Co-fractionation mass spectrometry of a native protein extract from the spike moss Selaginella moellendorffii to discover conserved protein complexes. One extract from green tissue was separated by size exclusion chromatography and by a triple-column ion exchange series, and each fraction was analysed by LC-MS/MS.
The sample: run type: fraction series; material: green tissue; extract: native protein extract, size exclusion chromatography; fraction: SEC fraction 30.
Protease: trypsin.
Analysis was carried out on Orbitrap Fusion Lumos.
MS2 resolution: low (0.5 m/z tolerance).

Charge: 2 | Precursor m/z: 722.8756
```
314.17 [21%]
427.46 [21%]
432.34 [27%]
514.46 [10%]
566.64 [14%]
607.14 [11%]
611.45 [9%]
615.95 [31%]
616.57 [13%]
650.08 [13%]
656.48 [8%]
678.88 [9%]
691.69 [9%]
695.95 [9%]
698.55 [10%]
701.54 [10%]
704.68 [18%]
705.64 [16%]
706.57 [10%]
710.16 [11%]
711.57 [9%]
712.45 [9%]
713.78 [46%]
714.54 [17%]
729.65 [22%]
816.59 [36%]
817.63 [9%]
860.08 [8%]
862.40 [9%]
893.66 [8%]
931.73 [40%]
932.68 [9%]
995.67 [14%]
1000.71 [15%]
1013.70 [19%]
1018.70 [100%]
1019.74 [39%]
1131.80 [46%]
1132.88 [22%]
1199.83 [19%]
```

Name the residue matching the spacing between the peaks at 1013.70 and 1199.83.
gap=186.13; residue=tryptophan (W); residue mass=186.08

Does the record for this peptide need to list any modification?
No, there is none to report.

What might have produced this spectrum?
DVVISDSPSIWAR - very high

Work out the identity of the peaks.
y3 432.34
y6 729.65
y7 816.59
y8 931.73
y9 1018.70
y10 1131.80
y10++ 566.64
y11++ 615.95
b4 427.46
b5 514.46
b10 1013.70
b11 1199.83
y6-H2O 711.57
y9-H2O 1000.71
y11-H2O++ 607.14
b6-H2O 611.45
b7-H2O 698.55
b10-H2O 995.67
prec-H2O++ 713.78
y7 isotope 817.63
y8 isotope 932.68
y9 isotope 1019.74
y10 isotope 1132.88

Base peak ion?
The ion at m/z 1018.70 is y9, corresponding to the last 9 residues (SDSPSIWAR), charge 1+.

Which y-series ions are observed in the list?
y3, y6, y7, y8, y9, y10 and y11.

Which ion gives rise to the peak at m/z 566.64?
The ion y10++ accounts for m/z 566.64: the last 10 residues (ISDSPSIWAR), charge 2+.

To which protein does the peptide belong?
Alpha/beta hydrolase fold-3 domain-containing protein (SELMODRAFT_126328, D8SVY3), residues 20 to 32; it is shared, with other genes numbering 1.